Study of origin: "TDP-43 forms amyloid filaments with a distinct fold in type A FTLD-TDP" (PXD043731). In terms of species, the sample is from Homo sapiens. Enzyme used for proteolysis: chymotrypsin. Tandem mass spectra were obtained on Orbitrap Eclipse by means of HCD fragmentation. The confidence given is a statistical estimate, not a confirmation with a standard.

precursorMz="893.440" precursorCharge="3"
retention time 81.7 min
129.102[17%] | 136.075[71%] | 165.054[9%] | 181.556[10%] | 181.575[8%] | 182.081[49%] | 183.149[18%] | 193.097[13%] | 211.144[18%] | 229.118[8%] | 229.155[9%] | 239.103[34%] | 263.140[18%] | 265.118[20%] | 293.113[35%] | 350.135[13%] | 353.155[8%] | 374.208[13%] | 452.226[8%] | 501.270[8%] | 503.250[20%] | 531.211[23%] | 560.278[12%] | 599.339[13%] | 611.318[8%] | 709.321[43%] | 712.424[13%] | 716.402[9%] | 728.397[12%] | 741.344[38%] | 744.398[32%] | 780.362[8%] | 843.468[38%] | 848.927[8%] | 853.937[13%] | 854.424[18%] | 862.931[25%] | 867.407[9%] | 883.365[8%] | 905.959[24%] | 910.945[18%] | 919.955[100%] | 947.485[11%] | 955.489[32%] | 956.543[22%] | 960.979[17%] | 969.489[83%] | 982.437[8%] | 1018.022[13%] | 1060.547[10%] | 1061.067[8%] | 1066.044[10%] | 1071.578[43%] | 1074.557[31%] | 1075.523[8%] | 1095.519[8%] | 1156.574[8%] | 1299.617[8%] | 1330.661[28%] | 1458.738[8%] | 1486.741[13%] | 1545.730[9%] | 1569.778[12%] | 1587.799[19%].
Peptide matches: {"ASGRTTGIVLDSGDGVTHNVPIYEGY": 0.99}
PTMs: none | Share of listed intensity explained: 71% | Bond coverage: 14 of 25 | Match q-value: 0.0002 | Measured neutral mass: 2677.298 Da | Residues the ladder does not order: A1-I8, S12-D14, G15-V16, Y23-E24
Marked peaks:
136.075 → imm. Y
182.081 → y(1)
183.149 → internal PI-CO
211.144 → internal PI
229.118 → internal LD
239.103 → y(2)
265.118 → internal YE-CO
293.113 → internal YE
350.135 → y(3)-H2O
353.155 → internal THN
374.208 → internal PIY
452.226 → internal VTHN
503.250 → internal PIYE
531.211 → y(4)
716.402 → a(8)
741.344 → y(6)
744.398 → b(8)
843.468 → b(9)
854.424 → b(18)-NH3++
862.931 → b(18)++
910.945 → b(19)-H2O++
919.955 → b(19)++
956.543 → b(10)
960.979 → b(20)-NH3++
969.489 → b(20)++
1018.022 → b(21)++
1066.044 → b(22)-NH3++
1071.578 → b(11)
1074.557 → b(22)++
1330.661 → b(14)
1486.741 → b(16)
1569.778 → b(17)-H2O
1587.799 → b(17)